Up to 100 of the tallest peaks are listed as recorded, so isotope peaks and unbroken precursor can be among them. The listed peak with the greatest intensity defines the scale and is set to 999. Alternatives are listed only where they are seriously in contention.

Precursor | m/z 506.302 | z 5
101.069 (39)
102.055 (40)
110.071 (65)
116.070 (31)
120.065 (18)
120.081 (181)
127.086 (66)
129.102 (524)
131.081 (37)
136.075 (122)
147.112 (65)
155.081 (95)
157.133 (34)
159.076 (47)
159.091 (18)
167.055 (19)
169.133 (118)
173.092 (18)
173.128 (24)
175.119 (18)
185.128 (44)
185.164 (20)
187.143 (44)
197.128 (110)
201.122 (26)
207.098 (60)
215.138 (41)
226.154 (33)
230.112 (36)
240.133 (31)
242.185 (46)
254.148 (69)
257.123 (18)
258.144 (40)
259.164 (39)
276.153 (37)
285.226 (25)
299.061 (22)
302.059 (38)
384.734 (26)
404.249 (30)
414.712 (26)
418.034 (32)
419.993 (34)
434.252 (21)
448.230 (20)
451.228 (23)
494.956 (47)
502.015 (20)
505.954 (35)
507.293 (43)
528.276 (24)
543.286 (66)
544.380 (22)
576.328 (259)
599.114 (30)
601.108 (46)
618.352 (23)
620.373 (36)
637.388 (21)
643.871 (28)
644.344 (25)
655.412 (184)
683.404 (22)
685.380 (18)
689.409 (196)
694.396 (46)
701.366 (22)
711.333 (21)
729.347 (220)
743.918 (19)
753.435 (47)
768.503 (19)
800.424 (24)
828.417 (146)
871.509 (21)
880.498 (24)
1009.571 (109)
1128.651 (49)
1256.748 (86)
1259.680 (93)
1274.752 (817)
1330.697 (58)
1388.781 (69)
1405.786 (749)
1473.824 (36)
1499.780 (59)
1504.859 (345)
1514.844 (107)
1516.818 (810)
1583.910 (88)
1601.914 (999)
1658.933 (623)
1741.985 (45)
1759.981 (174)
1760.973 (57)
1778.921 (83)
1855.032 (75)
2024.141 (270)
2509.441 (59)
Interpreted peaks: 101.069 [imm. Q]; 102.055 [imm. E]; 127.086 [GP-CO internal]; 129.102 [y1-H2O]; 131.081 [TG-CO internal]; 136.075 [imm. Y]; 147.112 [y1]; 155.081 [GP internal]; 157.133 [LA-CO internal]; 159.076 [TG internal]; 169.133 [b3-H2O^2]; 173.092 [AT internal]; 185.128 [LA internal]; 187.143 [LT-CO internal]; 197.128 [PV internal]; 215.138 [LT internal]; 230.112 [TQ internal]; 242.185 [b2]; 254.148 [GPV internal]; 258.144 [y2-H2O]; 276.153 [y2]; 404.249 [y3]; 655.412 [b6]; 694.396 [y11-H2O^2]; 880.498 [y15^2]; 1256.748 [y10-H2O]; 1274.752 [y10]; 1405.786 [y11]; 1504.859 [y12]; 1583.910 [y13-H2O]; 1601.914 [y13]; 1658.933 [y14]; 1741.985 [y15-H2O]; 1759.981 [y15]; 1760.973 [y15 iso1]
Top hit: LKLATQLTGPVMPIRNVYKKEK
Confidence: 99%
Not ruled out: none
Explained intensity: 58%
Cleavages seen: 11 of 21
From protein: Large ribosomal subunit protein eL13 (Rpl13, P47963)
Species: Mus musculus
Precursor neutral mass: 2526.474 Da
Stretches of unproven order: L1-K2, L3-Q6, P13-K19

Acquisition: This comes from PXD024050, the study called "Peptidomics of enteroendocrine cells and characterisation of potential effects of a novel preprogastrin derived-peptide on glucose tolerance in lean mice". Sample: Mus musculus. No digest: the peptides were measured without adding a protease. Data acquired on Q Exactive.